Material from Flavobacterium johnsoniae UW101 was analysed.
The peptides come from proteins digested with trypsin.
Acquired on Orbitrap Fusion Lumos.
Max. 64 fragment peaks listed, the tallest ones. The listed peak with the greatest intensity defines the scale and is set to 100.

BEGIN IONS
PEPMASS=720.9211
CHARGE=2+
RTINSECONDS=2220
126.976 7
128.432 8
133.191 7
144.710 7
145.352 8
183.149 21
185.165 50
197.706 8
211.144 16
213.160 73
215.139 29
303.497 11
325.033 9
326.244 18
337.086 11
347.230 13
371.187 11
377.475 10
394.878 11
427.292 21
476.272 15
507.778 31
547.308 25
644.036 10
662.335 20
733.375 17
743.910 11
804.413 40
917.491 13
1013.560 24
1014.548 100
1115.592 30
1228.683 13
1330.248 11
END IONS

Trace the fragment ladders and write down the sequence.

From precursor m/z 720.9211 and charge 2+, the neutral mass comes to 1439.828 Da.

Beginning at water plus a proton (19.018), read the y ions from the C-terminus:
y(n) 347.230: +328.212 = residues not identified by this step
y(n) 476.272: +129.042 = E
y(n) 547.308: +71.036 = A
y(n) 662.335: +115.027 = a mass that would fit D
y(n) 733.375: +71.040 = A
y(n) 804.413: +71.038 = A
y(n) 917.491: +113.078 = L/I
y(n) 1014.548: +97.057 = P
y(n) 1115.592: +101.044 = T
y(n) 1228.683: +113.091 = L/I
Beyond the last y ion, up to the whole peptide (MH+): 212.15 = a gap that could be L/I + V

b series from the N-terminal end, starting value H+ (1.007):
b2 213.160: +212.153 = a gap that could be L/I + V
b3 326.244: +113.084 = L/I
b4 427.292: +101.048 = T

Partial sequence: [212.153 Da]LTPLAA[115.027 Da]AE[328.212 Da]. Mass does not tell L from I, so L stands for either.

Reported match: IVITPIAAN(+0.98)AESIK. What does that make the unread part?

IV accounts for the 212.153 gap (calc. 212.152).
N(+0.98) accounts for the 115.027 gap (calc. 115.027).
SIK accounts for the 328.212 gap (calc. 328.211).
Calculated mass 1439.824 Da; observed 1439.828 Da.

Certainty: near certain
Peak identities:
y10 1014.548
b2 213.160
a2 185.165
y8 804.413
y10^2 507.778
y11 1115.592
int. IT 215.139
y5 547.308
b4 427.292
int. PI-CO 183.149
y6 662.335
b3 326.244
y7 733.375
int. PI 211.144
y4 476.272
y9 917.491
y3 347.230
y12 1228.683